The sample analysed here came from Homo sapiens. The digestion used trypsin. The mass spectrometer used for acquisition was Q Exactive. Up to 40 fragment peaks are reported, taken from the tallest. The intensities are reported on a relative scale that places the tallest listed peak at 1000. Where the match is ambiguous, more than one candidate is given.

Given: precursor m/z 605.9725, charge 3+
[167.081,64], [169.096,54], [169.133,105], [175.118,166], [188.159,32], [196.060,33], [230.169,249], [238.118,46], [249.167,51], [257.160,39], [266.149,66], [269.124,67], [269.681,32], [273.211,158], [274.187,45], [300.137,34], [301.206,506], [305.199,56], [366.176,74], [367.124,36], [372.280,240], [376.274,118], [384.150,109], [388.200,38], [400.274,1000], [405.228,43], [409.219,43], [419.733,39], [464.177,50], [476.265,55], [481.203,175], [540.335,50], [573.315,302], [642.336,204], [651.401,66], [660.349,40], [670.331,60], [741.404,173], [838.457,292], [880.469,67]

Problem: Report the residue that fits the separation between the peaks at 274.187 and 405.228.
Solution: Gap of 131.041 observed, consistent with residue mass 131.040 for methionine (M).

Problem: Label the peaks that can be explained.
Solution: 400.274 (b2) | 301.206 (b1) | 573.315 (y5) | 838.457 (y8-H3PO4) | 230.169 (tag ion) | 372.280 (a2) | 642.336 (y6-H3PO4) | 481.203 (PPGND internal) | 741.404 (y7-H3PO4) | 175.118 (y1) | 273.211 (a1) | 384.150 (PGND internal) | 366.176 (PPGN internal) | 880.469 (b7) | 269.124 (PGN internal) | 651.401 (b5) | 476.265 (y4) | 169.096 (PA internal) | 274.187 (y2) | 405.228 (y3) | 257.160 (y2-NH3) | 419.733 (y8-H3PO4 2+) | 388.200 (y3-NH3) | 300.137 (PAM internal)

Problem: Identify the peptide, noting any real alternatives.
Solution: [+229.1629]-AVPPGNDPVS[+79.9663]PAMVR - 99%